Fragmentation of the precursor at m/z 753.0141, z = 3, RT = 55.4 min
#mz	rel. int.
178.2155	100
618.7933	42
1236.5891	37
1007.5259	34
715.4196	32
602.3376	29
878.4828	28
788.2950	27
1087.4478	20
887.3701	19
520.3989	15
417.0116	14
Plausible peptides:
1) NYHSGNDVEAYEYLNK[GG]AR | 0.90
Modifications: a diglycine remnant of ubiquitin on K16; Theoretical neutral mass: 2256.0196 Da; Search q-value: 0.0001; Protein: NEDD8 ultimate buster 1 (NUB1, Q9Y5A7); Protein positions: 350-367; Protein's organism: Homo sapiens; Neutral mass: 2256.020 Da; Order not fixed by the main ion series: N1-D7, E9-A10, N15-R18
Fragment assignments:
602.3376 y(4)+
715.4196 y(5)+
878.4828 y(6)+
1007.5259 y(7)+
788.2950 b(7)+
887.3701 b(8)+
1087.4478 b(10)+

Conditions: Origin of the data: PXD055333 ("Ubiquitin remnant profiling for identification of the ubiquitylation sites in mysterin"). Biological source: Homo sapiens. The sample: strain: HEK293T; material: cells; genotype: mysterin RING finger and RZ finger mutant (H4014N/H4509A) overexpression; extract: K-ε-GG ubiquitin remnant peptide enrichment. Digested with trypsin. Acquired on Orbitrap Fusion Lumos with HCD.